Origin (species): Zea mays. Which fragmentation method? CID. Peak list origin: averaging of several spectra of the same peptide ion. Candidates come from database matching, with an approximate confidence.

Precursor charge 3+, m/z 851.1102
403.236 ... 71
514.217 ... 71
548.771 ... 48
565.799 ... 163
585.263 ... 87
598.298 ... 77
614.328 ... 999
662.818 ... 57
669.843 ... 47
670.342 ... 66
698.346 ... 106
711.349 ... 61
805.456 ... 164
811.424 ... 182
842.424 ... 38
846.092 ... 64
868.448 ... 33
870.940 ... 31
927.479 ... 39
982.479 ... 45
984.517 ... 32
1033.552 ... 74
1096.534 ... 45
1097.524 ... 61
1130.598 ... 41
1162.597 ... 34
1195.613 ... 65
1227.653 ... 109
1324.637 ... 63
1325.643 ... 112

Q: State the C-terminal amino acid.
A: R = arginine.

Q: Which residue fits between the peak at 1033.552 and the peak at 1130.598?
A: A difference of 97.046 is observed; it matches proline (P), residue mass 97.053.

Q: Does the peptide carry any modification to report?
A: No, nothing to report.

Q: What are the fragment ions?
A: y11^2 (614.33) | b7 (811.42) | y7 (805.46) | y10^2 (565.80) | y11 (1227.65) | b6 (698.35) | b5 (585.26) | y9 (1033.55) | y7^2 (403.24) | y12-NH3^2 (670.34) | b11 (1195.61) | b12 (1324.64) | b10 iso1 (1097.52) | y12-H2O^2 (669.84) | b9 (982.48) | b10 (1096.53) | y10 (1130.60) | y17^2 (927.48) | y15^2 (842.42) | b8 (868.45) | y16^2 (870.94)

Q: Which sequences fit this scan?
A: PMNLELIGNNVEPPPMPPVIHSR 99%

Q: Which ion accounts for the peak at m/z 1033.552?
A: Assignment for m/z 1033.552: y9, i.e. the last 9 residues (PMPPVIHSR), charge 1+.

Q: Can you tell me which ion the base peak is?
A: Ion y11^2 is the peak at m/z 614.328: the last 11 residues (PPPMPPVIHSR), charge 2+.

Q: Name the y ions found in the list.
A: y7, y9, y10, y11, y15, y16 and y17.

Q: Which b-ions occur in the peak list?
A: b5, b6, b7, b8, b9, b10, b11 and b12.